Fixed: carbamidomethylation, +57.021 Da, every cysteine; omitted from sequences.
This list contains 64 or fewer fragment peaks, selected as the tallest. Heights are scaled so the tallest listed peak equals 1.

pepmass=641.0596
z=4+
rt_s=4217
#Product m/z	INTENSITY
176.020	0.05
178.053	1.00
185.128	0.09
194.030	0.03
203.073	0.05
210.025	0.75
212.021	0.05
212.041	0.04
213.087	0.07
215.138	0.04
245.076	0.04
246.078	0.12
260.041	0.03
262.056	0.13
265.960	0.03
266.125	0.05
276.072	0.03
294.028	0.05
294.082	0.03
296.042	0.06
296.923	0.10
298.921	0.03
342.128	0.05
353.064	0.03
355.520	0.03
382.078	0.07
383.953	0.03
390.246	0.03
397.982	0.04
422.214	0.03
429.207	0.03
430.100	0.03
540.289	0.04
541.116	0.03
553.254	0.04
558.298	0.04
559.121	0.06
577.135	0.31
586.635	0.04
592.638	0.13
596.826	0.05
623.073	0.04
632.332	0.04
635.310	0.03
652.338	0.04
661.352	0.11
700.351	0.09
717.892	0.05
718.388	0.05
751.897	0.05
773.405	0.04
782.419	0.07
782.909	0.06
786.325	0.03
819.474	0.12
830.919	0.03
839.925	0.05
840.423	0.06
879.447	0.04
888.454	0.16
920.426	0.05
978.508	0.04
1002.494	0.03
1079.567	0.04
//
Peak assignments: 185.128 is b(2)+, 342.128 is internal PDE, 429.207 is internal EGNK, 540.289 is y(10)++, 592.638 is y(16)+++, 596.826 is y(11)++, 652.338 is y(12)-H2O++, 661.352 is y(12)++, 717.892 is y(13)++, 718.388 is y(13)++ isotope, 773.405 is y(14)-H2O++, 782.419 is y(14)++, 786.325 is b(8)+, 830.919 is y(15)-H2O++, 839.925 is y(15)++, 840.423 is y(15)++ isotope, 879.447 is y(16)-H2O++, 888.454 is y(16)++, 978.508 is y(9)+, 1002.494 is y(19)++, 1079.567 is y(10)+
Top hit: AIEDEGGNPDEIEITSEGNKKTSK (90%)
Modified residues: none | Elemental formula: C105H173N29O45 | Monoisotopic mass: 2560.2140 Da | Precursor error: -1.8 ppm | Matched intensity: 23% | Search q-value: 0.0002 | Precursor neutral mass: 2560.209 Da

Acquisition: The study covers Homo sapiens and Mus musculus. Digested with trypsin. Recorded on Q Exactive.